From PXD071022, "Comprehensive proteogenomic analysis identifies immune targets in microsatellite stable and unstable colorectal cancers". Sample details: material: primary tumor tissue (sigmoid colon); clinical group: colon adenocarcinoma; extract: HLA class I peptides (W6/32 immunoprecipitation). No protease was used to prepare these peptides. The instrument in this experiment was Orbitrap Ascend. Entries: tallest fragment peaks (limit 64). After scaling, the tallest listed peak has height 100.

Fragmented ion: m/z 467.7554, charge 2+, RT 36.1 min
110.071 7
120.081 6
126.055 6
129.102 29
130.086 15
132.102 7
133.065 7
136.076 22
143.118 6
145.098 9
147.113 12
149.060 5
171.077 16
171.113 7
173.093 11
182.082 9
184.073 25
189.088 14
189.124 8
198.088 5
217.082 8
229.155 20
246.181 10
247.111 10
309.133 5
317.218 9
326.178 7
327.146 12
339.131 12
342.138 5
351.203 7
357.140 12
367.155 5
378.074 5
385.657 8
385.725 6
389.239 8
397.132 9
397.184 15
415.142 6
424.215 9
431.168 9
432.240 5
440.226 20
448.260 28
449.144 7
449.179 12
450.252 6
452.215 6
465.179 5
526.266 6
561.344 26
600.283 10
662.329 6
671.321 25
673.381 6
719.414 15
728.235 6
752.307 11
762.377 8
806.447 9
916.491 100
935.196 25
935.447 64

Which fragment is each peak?
y(1) +K 147.11
y(2) +V 246.18
y(3) +A 317.22
y(4) +M 448.26
y(5) +I 561.34
y(7) +GT 719.41
y(8) +S 806.45
y(1)-H2O 129.10
y(1)-NH3 130.09
y(2)-NH3 229.16
y(7)-H2O++ 351.20
b(2)-H2O 198.09
b(4)-NH3 357.14
b(6)-H2O 600.28
b(7)-H2O 671.32

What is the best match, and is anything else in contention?
1) QSGTIMAVK	99%

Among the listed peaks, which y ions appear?
y1, y2, y3, y4, y5, y7 and y8.